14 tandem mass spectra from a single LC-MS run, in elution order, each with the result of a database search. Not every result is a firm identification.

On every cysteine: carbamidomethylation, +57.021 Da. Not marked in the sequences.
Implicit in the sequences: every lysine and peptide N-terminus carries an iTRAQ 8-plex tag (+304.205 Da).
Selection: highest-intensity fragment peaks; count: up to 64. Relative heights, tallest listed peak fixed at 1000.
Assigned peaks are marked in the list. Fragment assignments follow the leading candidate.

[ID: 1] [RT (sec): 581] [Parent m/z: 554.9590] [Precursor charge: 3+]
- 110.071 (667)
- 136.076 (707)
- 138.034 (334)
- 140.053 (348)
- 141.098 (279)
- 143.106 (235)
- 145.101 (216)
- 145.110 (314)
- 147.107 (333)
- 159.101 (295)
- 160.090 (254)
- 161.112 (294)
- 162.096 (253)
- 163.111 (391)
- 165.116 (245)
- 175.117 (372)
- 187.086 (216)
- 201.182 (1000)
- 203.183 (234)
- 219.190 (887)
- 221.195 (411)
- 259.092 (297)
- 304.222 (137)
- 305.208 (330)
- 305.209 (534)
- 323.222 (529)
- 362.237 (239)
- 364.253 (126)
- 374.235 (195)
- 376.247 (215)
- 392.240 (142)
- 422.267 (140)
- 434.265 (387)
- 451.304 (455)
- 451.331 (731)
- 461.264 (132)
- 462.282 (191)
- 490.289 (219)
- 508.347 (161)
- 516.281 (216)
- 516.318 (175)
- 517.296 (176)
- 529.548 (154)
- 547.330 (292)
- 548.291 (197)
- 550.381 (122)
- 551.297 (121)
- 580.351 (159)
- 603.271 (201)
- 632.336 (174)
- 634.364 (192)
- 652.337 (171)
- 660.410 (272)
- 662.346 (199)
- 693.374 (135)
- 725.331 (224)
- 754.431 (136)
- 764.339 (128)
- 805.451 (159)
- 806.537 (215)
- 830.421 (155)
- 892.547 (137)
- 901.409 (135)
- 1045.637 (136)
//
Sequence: no peptide assigned
Observed mass: 1661.855 Da

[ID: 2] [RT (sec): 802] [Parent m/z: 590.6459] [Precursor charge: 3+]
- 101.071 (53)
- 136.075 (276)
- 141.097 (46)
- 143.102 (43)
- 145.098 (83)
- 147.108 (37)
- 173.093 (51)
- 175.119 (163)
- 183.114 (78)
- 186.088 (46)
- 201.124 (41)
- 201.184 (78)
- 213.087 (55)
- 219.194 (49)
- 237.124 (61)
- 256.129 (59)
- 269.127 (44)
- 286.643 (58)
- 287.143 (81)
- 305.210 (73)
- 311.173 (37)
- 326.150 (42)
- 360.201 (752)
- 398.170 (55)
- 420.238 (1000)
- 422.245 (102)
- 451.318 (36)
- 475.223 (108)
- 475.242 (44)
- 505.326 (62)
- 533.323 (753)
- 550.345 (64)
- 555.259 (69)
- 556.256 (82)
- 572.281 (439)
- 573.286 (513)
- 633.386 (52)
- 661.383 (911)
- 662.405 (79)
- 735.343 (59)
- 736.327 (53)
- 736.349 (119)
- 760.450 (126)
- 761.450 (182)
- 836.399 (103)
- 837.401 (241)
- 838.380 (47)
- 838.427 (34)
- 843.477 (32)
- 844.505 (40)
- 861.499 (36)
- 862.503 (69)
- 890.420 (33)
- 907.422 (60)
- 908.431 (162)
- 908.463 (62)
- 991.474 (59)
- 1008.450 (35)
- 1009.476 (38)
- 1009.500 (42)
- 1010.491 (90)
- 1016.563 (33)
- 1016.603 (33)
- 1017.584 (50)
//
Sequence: no reliable match
Observed mass: 1768.916 Da

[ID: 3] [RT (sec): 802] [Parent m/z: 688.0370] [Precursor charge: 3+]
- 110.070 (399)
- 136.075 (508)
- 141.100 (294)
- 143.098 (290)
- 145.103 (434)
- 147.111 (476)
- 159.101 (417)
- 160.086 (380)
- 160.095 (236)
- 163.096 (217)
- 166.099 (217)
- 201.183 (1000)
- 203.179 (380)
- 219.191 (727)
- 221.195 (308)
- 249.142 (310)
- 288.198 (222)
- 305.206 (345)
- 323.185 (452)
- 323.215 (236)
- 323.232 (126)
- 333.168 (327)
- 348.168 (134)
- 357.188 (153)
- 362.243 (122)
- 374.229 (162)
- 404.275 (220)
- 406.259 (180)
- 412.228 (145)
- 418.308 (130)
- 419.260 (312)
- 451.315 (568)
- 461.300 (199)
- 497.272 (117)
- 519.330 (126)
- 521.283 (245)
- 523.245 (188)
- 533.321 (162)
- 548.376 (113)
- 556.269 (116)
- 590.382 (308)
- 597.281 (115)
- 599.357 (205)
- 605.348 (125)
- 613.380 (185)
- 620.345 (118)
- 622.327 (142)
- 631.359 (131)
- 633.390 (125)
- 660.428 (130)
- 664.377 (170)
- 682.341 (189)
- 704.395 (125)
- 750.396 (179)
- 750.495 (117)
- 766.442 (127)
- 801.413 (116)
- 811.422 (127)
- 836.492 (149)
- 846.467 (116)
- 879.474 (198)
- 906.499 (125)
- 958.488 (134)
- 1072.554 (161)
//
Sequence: none found
Observed mass: 2061.089 Da

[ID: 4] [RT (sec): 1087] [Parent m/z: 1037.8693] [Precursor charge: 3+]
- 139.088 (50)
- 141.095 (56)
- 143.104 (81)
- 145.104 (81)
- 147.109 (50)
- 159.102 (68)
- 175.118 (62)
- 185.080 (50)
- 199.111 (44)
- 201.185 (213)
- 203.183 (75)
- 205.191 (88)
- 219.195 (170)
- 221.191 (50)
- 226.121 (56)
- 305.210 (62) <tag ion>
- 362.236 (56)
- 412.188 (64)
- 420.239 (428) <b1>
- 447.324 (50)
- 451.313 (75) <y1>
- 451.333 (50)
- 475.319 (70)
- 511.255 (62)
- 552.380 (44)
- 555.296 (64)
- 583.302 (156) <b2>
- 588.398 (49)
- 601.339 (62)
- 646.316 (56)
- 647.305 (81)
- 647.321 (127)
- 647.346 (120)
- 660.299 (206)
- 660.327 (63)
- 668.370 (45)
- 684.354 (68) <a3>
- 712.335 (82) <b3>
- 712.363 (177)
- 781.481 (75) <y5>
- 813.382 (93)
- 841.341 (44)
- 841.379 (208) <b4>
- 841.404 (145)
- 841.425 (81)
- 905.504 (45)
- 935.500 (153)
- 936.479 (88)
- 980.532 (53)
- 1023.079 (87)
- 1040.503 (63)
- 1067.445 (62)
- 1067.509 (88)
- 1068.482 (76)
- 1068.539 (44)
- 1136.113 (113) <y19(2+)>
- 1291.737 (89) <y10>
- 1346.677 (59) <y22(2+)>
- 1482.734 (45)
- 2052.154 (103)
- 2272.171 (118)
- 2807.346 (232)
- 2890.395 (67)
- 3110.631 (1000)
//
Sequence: DYEEPEPQGEVSRPGLGWTGATK
ID confidence: 85%
Could also be: other (confidence 15%)
Calculated monoisotopic mass: 3110.5770 Da | Backbone bonds with an ion: 7 of 22 | Protein's organism: Arachis hypogaea | Observed mass: 3110.586 Da

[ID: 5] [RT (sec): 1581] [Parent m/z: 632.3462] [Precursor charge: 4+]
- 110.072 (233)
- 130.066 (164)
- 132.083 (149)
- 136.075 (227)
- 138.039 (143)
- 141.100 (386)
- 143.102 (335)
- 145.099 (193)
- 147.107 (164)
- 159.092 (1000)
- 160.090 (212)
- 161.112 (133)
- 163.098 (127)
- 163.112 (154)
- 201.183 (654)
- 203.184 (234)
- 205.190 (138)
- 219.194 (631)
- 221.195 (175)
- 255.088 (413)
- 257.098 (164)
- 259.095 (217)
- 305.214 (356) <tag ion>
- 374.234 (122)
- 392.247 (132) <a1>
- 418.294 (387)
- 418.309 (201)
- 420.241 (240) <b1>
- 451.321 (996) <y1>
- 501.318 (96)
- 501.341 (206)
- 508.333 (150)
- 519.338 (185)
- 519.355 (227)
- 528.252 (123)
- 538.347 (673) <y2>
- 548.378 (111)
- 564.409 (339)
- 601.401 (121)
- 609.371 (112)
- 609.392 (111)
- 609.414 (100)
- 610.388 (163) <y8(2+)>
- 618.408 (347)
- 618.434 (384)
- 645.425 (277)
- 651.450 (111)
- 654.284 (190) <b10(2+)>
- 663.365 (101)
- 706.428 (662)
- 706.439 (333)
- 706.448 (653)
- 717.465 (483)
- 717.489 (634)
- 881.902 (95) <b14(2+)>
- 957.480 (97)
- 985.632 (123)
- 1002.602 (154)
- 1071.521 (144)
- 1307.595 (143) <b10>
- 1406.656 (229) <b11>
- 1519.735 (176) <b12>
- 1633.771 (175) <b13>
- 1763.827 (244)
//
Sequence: DGGDSGNREDVINELISK
ID confidence: 55%
Could also be: other (confidence 45%)
Observed mass: 2525.356 Da

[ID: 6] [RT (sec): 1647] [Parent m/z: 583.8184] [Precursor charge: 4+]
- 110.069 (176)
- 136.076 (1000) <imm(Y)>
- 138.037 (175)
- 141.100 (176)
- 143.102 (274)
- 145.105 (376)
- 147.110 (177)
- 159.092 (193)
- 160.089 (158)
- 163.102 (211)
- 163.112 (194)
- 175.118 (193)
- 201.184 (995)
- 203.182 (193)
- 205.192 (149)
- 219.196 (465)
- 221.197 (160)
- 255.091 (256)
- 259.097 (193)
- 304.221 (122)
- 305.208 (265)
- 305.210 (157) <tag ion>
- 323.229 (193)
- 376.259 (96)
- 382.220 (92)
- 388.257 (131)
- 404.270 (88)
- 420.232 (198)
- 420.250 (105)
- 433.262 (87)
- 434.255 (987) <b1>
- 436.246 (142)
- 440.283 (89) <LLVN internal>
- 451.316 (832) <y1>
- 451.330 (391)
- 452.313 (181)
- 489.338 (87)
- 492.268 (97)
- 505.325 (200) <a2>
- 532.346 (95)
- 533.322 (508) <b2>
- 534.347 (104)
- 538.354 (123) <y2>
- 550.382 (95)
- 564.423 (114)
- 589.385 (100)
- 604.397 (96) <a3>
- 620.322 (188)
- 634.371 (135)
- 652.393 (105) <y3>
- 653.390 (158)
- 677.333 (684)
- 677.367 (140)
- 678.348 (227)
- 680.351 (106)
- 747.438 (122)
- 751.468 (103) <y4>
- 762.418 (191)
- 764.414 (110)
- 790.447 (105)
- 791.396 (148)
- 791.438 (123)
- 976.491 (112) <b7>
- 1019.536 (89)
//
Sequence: EVVDGGDEYSLLVNSK
ID confidence: 90%
Could also be: none found
Calculated monoisotopic mass: 2331.2419 Da | Backbone bonds with an ion: 7 of 15 | Observed mass: 2331.244 Da

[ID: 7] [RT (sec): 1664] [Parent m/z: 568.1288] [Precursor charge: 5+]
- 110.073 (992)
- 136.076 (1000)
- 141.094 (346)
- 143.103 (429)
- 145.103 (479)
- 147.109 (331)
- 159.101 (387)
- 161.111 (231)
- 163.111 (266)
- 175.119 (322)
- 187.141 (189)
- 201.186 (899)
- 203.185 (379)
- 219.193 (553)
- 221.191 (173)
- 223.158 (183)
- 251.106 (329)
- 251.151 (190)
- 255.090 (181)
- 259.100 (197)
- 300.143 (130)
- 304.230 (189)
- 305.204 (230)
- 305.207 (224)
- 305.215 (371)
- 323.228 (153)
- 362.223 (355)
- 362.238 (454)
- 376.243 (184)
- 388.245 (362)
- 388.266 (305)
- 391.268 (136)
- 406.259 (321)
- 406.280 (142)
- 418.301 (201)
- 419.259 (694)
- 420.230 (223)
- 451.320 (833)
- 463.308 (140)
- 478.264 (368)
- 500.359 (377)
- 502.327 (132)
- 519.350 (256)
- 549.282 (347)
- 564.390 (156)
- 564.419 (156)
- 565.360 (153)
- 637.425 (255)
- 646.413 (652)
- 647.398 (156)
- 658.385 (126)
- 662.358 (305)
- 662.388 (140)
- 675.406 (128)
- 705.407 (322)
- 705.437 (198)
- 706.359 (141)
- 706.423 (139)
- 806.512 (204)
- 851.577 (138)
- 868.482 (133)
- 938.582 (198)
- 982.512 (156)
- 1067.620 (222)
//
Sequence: unidentified
Observed mass: 2835.608 Da

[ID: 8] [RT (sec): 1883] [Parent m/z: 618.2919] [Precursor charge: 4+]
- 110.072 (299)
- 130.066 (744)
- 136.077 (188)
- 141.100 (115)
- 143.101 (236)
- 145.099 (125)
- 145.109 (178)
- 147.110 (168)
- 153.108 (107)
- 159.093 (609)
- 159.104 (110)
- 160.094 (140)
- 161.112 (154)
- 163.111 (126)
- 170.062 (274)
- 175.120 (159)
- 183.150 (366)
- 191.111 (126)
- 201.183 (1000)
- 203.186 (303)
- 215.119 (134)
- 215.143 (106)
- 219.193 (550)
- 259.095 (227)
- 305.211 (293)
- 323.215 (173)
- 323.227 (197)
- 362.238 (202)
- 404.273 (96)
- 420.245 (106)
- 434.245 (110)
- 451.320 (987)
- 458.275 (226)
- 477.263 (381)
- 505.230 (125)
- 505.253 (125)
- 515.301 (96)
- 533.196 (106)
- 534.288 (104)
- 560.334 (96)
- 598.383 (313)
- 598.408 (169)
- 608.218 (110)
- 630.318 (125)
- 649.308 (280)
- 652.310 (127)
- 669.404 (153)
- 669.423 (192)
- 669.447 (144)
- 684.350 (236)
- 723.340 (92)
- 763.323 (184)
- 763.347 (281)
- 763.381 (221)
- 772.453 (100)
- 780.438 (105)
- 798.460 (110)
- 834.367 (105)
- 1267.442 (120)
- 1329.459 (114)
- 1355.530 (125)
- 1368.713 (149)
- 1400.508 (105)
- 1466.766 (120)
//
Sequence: none found
Observed mass: 2469.138 Da

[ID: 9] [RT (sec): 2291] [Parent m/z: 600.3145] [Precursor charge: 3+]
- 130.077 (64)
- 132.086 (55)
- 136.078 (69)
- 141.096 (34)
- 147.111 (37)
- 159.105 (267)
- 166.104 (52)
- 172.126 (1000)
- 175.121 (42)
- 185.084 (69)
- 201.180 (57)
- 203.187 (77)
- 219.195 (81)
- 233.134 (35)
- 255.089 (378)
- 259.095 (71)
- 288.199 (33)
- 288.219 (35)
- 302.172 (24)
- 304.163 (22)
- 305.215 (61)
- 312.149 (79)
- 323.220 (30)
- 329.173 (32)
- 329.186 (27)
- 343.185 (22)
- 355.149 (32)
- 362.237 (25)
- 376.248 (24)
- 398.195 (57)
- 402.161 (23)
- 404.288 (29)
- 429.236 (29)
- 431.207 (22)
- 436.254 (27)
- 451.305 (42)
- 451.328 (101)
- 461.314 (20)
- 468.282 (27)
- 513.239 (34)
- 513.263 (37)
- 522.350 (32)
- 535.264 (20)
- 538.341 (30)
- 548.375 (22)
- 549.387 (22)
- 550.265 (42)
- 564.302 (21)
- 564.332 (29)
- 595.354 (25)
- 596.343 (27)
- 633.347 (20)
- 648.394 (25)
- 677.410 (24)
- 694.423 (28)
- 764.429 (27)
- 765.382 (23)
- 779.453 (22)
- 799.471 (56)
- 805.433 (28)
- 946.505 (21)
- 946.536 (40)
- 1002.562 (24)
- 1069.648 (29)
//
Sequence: not identified
Observed mass: 1797.922 Da

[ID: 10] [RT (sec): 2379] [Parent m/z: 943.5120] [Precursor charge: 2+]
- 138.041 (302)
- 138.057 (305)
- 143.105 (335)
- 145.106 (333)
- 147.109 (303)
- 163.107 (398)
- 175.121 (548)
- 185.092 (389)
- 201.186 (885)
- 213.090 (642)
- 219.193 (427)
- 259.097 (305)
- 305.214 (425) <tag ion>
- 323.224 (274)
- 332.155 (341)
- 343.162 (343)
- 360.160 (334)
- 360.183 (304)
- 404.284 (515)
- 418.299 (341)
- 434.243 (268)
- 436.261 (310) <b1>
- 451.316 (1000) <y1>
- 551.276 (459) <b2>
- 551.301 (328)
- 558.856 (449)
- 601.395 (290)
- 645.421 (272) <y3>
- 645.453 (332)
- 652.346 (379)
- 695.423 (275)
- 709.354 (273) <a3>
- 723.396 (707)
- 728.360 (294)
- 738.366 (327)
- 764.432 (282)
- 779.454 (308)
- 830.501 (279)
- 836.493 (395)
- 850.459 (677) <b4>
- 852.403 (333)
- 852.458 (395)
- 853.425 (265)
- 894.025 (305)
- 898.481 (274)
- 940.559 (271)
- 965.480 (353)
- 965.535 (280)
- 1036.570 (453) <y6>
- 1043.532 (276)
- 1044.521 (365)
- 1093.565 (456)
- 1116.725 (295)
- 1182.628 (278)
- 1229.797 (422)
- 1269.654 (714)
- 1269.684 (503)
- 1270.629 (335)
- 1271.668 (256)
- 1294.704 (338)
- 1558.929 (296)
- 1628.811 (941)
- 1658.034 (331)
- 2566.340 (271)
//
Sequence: MDWIPYMPPK
ID confidence: 35%
Could also be: other (confidence 65%)
Observed mass: 1885.009 Da

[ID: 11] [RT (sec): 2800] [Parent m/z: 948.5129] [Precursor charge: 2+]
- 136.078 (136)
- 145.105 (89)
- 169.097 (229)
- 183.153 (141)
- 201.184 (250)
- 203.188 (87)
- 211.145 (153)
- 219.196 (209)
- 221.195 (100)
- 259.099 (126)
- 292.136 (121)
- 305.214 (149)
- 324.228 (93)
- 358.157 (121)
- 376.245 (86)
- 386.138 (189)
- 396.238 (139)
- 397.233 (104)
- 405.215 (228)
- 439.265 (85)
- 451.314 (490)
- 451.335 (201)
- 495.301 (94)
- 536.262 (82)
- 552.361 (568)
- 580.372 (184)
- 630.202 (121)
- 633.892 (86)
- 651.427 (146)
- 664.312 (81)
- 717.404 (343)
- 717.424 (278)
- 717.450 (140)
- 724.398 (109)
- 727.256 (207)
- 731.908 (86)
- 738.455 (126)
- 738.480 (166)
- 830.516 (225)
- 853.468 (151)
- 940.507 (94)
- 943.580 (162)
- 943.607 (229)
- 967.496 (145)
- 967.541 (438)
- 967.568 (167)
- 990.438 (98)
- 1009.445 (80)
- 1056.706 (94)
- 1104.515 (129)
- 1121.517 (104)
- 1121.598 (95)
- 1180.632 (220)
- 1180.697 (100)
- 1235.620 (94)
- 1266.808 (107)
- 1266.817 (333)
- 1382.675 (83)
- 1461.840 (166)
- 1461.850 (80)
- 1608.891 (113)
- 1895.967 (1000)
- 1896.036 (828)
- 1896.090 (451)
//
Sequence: none found
Observed mass: 1895.011 Da

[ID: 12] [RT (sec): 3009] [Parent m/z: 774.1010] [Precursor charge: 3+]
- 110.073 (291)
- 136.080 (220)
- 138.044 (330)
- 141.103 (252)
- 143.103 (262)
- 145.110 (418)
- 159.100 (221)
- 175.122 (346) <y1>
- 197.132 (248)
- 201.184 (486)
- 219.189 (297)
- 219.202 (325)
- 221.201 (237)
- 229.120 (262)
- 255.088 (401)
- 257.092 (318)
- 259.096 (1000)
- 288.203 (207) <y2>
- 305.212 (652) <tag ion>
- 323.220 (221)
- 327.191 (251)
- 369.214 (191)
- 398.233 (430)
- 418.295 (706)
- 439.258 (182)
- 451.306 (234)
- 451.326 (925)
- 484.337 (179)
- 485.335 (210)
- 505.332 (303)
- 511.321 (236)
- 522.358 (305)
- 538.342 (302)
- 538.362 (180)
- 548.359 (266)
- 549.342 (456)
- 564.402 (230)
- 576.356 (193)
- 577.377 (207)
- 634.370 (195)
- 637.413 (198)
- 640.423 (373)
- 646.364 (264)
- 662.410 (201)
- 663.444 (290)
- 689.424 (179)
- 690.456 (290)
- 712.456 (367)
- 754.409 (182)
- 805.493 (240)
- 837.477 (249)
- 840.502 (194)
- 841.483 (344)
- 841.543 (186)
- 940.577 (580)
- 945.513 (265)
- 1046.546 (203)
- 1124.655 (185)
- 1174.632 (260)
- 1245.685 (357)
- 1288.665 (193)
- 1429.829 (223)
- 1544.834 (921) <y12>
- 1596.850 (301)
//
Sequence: NLLMPFNELNLRCLLR
ID confidence: 30%
Could also be: other (confidence 70%)
Observed mass: 2319.281 Da

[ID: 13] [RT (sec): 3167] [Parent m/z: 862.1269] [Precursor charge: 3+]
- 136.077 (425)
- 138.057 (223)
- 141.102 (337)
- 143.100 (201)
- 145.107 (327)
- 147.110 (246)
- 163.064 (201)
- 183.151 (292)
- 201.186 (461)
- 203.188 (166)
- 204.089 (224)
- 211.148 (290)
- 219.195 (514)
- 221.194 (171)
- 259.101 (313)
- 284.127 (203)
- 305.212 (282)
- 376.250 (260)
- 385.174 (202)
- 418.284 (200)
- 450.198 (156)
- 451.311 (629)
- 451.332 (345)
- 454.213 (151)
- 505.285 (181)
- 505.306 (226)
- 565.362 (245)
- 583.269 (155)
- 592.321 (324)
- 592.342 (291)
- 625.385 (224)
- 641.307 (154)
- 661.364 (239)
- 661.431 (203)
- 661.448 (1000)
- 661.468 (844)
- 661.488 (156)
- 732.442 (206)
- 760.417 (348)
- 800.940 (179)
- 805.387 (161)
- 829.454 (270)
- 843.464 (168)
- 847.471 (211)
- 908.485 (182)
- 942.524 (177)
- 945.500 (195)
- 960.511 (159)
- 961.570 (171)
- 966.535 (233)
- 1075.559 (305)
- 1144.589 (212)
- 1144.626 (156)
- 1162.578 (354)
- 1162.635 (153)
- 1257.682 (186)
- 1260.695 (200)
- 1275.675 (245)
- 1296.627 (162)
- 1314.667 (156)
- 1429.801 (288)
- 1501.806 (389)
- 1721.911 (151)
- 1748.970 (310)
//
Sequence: unidentified
Observed mass: 2583.359 Da

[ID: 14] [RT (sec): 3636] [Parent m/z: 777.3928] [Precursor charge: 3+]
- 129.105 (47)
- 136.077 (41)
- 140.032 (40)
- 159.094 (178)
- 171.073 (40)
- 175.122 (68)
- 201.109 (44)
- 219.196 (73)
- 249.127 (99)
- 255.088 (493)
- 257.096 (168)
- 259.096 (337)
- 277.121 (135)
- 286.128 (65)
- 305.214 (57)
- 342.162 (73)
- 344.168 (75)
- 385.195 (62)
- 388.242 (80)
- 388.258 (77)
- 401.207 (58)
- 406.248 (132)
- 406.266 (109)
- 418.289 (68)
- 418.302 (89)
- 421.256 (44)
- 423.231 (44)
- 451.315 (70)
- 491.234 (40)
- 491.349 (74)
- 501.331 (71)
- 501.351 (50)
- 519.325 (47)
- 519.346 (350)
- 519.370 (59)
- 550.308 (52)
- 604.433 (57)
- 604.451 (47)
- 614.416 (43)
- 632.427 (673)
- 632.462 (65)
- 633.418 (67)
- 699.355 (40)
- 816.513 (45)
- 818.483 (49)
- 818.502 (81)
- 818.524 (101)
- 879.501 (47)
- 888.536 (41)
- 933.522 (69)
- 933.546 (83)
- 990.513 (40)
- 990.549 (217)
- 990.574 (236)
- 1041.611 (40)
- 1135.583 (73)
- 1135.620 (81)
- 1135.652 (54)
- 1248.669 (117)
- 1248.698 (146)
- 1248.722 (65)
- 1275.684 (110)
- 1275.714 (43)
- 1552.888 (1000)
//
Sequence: no peptide assigned
Observed mass: 2329.157 Da

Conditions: Organism: Arachis hypogaea. Sample details: run type: fraction series; material: shell; extract: high-pH reversed-phase peptide fraction; itraq channels: mixed treatment conditions. Digest: trypsin. These spectra were measured on TripleTOF 5600.